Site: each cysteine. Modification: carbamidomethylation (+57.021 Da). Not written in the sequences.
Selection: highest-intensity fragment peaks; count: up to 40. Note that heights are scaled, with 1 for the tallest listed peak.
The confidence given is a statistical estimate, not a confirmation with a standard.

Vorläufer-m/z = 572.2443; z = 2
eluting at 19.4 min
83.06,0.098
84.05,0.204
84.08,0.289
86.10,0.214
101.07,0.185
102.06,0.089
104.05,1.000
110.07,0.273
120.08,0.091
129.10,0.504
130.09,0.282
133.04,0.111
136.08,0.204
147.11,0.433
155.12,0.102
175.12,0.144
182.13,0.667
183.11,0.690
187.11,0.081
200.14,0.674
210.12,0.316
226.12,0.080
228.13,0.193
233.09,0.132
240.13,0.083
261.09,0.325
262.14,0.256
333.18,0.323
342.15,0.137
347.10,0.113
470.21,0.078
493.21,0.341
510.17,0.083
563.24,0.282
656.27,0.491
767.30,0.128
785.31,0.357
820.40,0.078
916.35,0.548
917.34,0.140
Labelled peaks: 147.11 -> y_1, 262.14 -> y_2, 333.18 -> y_3, 493.21 -> y_4, 656.27 -> y_5, 785.31 -> y_6, 916.35 -> y_7, 228.13 -> b_2, 129.10 -> y_1-H2O, 130.09 -> y_1-NH3, 767.30 -> y_6-H2O, 210.12 -> b_2-H2O, 342.15 -> b_3-NH3, 470.21 -> b_4-H2O, 101.07 -> a_1, 200.14 -> a_2, 563.24 -> precursor-H2O^2, 233.09 -> internal-ME-CO, 261.09 -> internal-ME, 347.10 -> internal-CAD, 510.17 -> internal-YCAD, 84.05 -> immonium E-H2O, 84.08 -> immonium K-NH3, 102.06 -> immonium E, 104.05 -> immonium M, 133.04 -> immonium C(cam), 136.08 -> immonium Y
Top hit: QVMEYCADK
Confidence: 99%
Mods: only the fixed ones | Precursor mass error: +0.4 ppm | Bond coverage: 7 of 8 | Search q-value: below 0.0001 | Protein: Enoyl-CoA hydratase/isomerase family protein (MXAN_5841, Q1D045) | Organism: Myxococcus xanthus | Neutral mass: 1142.474 Da

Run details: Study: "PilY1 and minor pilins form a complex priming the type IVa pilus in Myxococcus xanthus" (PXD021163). The sample was sourced from Myxococcus xanthus DK 1622. Recorded for this sample: strain: DK1622 derivative. Peptides were produced with trypsin as the protease. Instrument used: Q Exactive.